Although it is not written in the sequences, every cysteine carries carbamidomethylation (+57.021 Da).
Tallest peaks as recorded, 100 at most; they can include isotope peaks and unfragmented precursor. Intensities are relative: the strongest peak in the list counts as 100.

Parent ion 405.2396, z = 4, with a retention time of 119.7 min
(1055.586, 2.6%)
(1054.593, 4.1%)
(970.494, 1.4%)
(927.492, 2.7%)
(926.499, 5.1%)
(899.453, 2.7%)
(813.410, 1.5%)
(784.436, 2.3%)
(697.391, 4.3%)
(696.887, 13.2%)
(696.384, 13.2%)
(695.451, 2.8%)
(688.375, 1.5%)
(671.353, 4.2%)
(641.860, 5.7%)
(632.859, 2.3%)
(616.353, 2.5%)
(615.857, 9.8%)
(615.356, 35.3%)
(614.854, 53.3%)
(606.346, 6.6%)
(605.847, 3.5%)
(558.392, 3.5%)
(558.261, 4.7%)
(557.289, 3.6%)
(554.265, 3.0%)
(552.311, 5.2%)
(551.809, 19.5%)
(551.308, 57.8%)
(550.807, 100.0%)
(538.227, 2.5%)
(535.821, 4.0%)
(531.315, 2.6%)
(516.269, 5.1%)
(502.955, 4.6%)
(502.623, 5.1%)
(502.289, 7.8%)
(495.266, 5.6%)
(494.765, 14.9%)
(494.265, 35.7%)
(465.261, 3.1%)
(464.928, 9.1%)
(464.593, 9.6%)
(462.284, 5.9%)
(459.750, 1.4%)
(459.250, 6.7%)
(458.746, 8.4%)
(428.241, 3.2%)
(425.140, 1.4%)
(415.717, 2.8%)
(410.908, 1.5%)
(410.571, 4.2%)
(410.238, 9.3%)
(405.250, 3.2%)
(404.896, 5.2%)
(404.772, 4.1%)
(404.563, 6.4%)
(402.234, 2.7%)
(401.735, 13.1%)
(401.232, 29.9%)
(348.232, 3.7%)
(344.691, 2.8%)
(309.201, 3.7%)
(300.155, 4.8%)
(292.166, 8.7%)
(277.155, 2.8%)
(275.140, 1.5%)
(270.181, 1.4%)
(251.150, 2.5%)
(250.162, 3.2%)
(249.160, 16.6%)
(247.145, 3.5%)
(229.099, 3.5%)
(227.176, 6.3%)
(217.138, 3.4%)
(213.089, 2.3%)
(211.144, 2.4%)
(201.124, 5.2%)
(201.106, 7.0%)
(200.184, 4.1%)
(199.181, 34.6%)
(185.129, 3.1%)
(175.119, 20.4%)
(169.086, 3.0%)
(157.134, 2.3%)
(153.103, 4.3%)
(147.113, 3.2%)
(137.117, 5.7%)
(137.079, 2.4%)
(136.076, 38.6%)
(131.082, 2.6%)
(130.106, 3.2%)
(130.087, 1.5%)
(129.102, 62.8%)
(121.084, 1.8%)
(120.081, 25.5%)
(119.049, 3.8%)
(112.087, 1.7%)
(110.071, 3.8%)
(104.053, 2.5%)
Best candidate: LLYKLADLIERDR, probability 99%
Mods: none
Mass error: +2.7 ppm
Backbone bonds with an ion: 9 of 12
Source protein: Aldehyde dehydrogenase 1A1 (ALDH1A1, P00352)
Organism: Homo sapiens
Order not shown by the fragments: I9-D12
Annotation: 175.119 (y1+); 688.375 (y5+); 344.691 (y5++); 401.232 (y6++); 458.746 (y7++); 494.265 (y8++); 550.807 (y9++); 614.854 (y10++); 410.238 (y10+++); 696.384 (y11++); 464.593 (y11+++); 502.289 (y12+++); 227.176 (b2+); 428.241 (y3-H2O+); 558.261 (y4-NH3+); 671.353 (y5-NH3+); 784.436 (y6-NH3+); 899.453 (y7-NH3+); 970.494 (y8-NH3+); 605.847 (y10-H2O++); 606.346 (y10-NH3++); 199.181 (a2+); 157.134 (int(LA-CO)); 185.129 (int(LA)); 249.160 (int(LY-CO)); 277.155 (int(LY)); 292.166 (int(YK)); 300.155 (int(LAD)); 405.250 (int(LYK)); 112.087 (R-NH3 immonium); 136.076 (Y immonium); 137.079 (Y immonium 13C); 200.184 (a2+ 13C); 250.162 (int(LY-CO) 13C); 401.735 (y6++ 13C); 402.234 (y6++ 13C2); 410.571 (y10+++ 13C); 410.908 (y10+++ 13C2); 459.250 (y7++ 13C); 459.750 (y7++ 13C2); 464.928 (y11+++ 13C); 465.261 (y11+++ 13C2); 494.765 (y8++ 13C); 495.266 (y8++ 13C2); 502.623 (y12+++ 13C); 502.955 (y12+++ 13C2); 551.308 (y9++ 13C); 551.809 (y9++ 13C2); 552.311 (y9++ 13C3); 615.356 (y10++ 13C); 615.857 (y10++ 13C2); 616.353 (y10++ 13C3); 696.887 (y11++ 13C); 697.391 (y11++ 13C2)

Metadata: The sample was sourced from Homo sapiens. Sample details: material: prostate tissue, FFPE radical prostatectomy; extract: whole cell protein extract, FASP digest; method: super-SILAC spike-in, SAX fractionation, Q Exactive. For digestion, trypsin was used. Fragmentation technique: HCD.